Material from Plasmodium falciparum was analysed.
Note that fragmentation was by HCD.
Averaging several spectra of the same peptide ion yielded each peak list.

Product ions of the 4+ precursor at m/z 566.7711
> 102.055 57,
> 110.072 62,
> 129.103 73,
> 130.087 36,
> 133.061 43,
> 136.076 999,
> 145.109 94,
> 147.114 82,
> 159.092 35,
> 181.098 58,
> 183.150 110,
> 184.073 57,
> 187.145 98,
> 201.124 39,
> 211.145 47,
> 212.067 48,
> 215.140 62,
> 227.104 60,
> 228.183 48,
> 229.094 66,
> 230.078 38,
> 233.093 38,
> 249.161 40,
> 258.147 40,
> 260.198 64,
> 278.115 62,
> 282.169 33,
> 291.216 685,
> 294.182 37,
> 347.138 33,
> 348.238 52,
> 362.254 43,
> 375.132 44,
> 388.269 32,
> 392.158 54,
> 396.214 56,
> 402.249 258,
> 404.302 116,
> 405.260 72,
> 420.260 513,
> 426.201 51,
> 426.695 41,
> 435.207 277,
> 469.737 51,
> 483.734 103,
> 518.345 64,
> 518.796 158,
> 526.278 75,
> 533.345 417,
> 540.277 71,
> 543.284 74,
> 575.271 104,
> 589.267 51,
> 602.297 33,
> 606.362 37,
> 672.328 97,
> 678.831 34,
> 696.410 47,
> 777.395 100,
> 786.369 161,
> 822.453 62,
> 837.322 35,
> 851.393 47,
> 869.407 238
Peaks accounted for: {"291.216": "y1 +K(+144.10)", "420.260": "y2 +E", "533.345": "y3 +L", "696.410": "y4 +Y", "282.169": "b1 +(+144.10)-H", "396.214": "b2 +N", "543.284": "b3 +F", "672.328": "b4 +E", "786.369": "b5 +N", "589.267": "b8^2+ +T(+79.97)PL", "402.249": "y2-18", "869.407": "b6-98", "435.207": "b6-98^2+", "483.734": "b7-98^2+", "540.277": "b8-98^2+", "678.831": "b10-98^2+", "183.150": "internal PL-28", "211.145": "internal PL", "229.094": "internal NN", "278.115": "internal YN", "392.158": "internal T(+79.97)PL", "602.297": "internal PLYNN", "102.055": "imm E", "110.072": "imm H", "136.076": "imm Y", "145.109": "tag ion"}
Ranking:
  (+144.10)-HNFENT(+79.97)PLYNNYLEK(+144.10), probability 99%
Modified residues: an iTRAQ 4-plex tag on the N-terminus, phosphorylation on T6 and an iTRAQ 4-plex tag on K15
Chemical formula: C94[13C]6H147N24[15N]2O32P
Bonds covered: 10 of 14